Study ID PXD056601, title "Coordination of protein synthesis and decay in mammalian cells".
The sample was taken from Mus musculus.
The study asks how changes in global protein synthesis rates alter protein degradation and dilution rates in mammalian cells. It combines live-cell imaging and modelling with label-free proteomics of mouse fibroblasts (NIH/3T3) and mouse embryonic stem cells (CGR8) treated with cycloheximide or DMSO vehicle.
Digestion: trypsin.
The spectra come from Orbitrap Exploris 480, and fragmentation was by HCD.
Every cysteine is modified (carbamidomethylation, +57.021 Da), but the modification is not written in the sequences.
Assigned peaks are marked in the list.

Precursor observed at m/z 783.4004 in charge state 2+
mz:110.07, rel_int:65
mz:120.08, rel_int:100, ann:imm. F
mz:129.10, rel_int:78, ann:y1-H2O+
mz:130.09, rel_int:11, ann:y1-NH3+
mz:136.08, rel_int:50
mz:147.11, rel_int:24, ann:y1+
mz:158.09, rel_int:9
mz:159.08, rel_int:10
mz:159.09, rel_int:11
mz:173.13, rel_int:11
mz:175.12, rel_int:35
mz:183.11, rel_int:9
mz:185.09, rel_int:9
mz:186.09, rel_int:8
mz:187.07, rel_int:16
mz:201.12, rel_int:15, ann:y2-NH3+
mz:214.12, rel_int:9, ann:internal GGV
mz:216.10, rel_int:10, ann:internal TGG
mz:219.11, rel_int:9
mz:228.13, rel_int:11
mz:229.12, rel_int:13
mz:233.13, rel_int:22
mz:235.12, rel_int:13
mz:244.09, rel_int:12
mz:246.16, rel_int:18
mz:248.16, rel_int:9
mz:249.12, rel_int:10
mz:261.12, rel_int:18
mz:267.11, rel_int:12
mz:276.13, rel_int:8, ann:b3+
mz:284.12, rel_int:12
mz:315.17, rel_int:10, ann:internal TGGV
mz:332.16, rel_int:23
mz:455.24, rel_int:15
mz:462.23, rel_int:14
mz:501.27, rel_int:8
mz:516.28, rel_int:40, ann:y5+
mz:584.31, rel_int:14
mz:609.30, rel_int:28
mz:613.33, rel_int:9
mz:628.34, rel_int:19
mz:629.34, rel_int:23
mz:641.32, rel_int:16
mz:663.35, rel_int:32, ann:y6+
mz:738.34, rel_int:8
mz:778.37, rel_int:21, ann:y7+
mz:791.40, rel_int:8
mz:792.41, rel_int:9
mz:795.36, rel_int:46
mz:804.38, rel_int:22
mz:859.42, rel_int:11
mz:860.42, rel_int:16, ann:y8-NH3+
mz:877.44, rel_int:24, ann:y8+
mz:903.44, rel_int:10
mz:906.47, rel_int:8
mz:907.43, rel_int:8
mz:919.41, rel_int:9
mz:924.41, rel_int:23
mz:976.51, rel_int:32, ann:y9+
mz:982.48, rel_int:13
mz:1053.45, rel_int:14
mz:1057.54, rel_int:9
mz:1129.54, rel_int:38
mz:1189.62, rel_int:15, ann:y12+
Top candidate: AGFTGGVVVDFPNSAK (very high)
Explained intensity: 36%
Cleavages seen: 8 of 15
Organism: Mus musculus
Order taken from the database: A1-F3, G5-V7, P12-A15